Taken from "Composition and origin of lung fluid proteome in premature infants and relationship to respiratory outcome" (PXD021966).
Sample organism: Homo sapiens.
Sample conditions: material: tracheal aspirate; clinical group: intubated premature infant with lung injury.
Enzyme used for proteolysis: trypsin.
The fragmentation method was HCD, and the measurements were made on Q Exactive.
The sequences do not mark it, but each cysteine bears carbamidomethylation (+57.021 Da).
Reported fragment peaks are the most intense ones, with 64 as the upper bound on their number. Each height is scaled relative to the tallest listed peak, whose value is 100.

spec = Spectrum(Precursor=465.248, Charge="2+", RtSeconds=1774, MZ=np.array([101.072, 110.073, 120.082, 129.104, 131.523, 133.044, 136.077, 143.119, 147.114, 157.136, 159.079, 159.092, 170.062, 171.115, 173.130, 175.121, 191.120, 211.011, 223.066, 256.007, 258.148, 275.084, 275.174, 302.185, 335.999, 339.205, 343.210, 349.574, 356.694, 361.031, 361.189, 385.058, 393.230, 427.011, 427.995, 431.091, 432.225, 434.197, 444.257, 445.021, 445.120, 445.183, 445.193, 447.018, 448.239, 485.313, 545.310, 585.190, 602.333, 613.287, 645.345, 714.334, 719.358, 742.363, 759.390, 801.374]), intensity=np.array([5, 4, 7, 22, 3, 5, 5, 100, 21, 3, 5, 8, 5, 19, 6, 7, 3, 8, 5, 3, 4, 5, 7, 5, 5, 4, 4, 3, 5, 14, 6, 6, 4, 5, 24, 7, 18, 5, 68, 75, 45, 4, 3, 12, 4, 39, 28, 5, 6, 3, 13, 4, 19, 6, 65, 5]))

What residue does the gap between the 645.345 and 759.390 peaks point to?
gap=114.045; residue=asparagine (N); residue mass=114.043

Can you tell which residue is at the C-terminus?
The residue is lysine (K).

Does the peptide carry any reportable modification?
The answer is no.

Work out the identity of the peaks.
147.114 = y1, 275.174 = y2, 485.313 = y4, 645.345 = y5, 759.390 = y6, 171.115 = b2, 445.193 = b4, 129.104 = y1-H2O, 258.148 = y2-NH3, 742.363 = y6-NH3, 143.119 = a2, 339.205 = internal-PIQ, 101.072 = imm Q, 133.044 = imm C(cam)

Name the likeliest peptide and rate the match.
{"GINCPIQK": 0.99}